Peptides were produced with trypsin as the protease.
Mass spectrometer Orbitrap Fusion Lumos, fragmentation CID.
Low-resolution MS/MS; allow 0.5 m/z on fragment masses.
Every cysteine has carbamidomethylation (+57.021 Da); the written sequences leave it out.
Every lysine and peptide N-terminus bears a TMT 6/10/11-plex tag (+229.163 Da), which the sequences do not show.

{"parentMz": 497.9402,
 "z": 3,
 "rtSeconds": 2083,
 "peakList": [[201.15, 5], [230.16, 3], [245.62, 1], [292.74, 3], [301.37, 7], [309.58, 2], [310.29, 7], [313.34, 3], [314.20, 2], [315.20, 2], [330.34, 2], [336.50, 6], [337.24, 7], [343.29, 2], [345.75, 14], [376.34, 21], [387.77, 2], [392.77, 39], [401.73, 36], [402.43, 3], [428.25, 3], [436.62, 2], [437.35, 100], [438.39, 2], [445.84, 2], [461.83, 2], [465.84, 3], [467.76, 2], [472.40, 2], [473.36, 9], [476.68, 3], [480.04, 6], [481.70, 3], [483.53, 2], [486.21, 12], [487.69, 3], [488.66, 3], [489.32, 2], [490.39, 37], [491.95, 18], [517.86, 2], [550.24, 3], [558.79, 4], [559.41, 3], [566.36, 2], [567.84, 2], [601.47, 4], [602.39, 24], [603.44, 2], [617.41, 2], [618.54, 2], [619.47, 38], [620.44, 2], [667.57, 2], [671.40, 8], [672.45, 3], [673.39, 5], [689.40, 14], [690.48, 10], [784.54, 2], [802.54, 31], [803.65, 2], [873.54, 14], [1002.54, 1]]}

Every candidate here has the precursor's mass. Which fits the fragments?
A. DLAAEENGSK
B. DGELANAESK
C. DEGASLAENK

(C)
Tally of matched b and y ions: 2 for A, 3 for B and 15 for C.

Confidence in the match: very strong, 99%
Explained peaks:
m/z 376.34: y1
m/z 490.39: y2
m/z 619.47: y3
m/z 310.29: y3²⁺
m/z 690.48: y4
m/z 602.39: b4
m/z 689.40: b5
m/z 802.54: b6
m/z 401.73: b6²⁺
m/z 873.54: b7
m/z 437.35: b7²⁺
m/z 1002.54: b8
m/z 558.79: b9²⁺
m/z 473.36: y2-NH3
m/z 601.47: y3-H2O
m/z 671.40: b5-H2O
m/z 784.54: b6-H2O
m/z 392.77: b6-H2O²⁺
m/z 491.95: parent-H2O³⁺
m/z 603.44: b4 13C
m/z 620.44: y3 13C